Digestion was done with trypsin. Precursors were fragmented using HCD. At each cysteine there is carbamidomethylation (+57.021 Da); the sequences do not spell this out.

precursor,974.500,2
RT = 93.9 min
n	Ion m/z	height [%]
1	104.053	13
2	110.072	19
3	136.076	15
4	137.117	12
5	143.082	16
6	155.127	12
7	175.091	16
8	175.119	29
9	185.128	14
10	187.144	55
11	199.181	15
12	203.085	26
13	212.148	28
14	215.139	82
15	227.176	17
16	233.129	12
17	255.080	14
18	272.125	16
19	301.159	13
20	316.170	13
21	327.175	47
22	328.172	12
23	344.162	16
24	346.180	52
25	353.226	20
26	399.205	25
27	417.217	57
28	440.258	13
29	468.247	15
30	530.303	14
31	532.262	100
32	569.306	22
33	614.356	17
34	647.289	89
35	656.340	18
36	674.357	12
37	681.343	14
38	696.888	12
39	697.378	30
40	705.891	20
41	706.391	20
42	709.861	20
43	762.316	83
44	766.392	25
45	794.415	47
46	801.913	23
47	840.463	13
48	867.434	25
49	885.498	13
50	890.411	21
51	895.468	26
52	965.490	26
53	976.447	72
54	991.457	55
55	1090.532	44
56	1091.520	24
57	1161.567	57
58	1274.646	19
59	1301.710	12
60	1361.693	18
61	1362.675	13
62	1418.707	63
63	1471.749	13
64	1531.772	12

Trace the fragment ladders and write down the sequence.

The neutral mass of the precursor (m/z 974.500, 2+) is 1946.985 Da.

y ladder from the C-terminus, baseline water + proton = 19.018:
y1 175.119: +156.101 = R
y? 532.262: +357.143 = unidentified residues
y? 647.289: +115.027 = D
y? 762.316: +115.027 = a gap consistent with D
y? 890.411: +128.095 = K
y? 991.457: +101.046 = T
y? 1090.532: +99.075 = V
y? 1161.567: +71.035 = A
y? 1274.646: +113.079 = L/I
y? 1361.693: +87.047 = S
y? 1418.707: +57.014 = G
y? 1531.772: +113.065 = L/I
Gap between the last y ion and the whole peptide (MH+): 416.22 = unidentified residues

b ladder from the N-terminus, baseline proton = 1.007:
b2 215.139: +214.132 = a gap (could be L/I + T, in either order)
b3 346.180: +131.041 = M
b4 417.217: +71.037 = A
b5 530.303: +113.086 = L/I
b7 674.357: +144.054 = a gap (could be G + S, in either order)
b? 1301.710: +627.353 = unidentified residues

Result: [214.132 Da]MALGSLAVTK[115.027 Da]D[357.143 Da]R, incomplete where a mass is shown. L stands for leucine or isoleucine, which have the same mass.

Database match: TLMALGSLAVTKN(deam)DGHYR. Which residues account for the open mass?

Gap 214.132 -> TL (214.132)
Gap 115.027 -> N(deam) (115.027)
Gap 357.143 -> GHY (357.144)
The peptide's calculated mass is 1946.988 Da.

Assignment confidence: 99%
Ions assigned: imm(M) (104.053); imm(H) (110.072); imm(Y) (136.076); internal MA-CO (175.091); y1 (175.119); internal AL (185.128); a2 (187.144); internal MA (203.085); b2 (215.139); internal LMA (316.170); b3-H2O (328.172); b3 (346.180); b4-H2O (399.205); b4 (417.217); b5 (530.303); y4 (532.262); b6-H2O (569.306); y5 (647.289); b7-H2O (656.340); b7 (674.357); y12 2+ (681.343); y13 2+ (709.861); y6 (762.316); y14 2+ (766.392); y15 2+ (801.913); b9-H2O (840.463); y16 2+ (867.434); y7 (890.411); precursor-H2O 2+ (965.490); y8 (991.457); y9 (1090.532); y10 (1161.567); y11 (1274.646); b13 (1301.710); y12 (1361.693); y13 (1418.707); y14 (1531.772)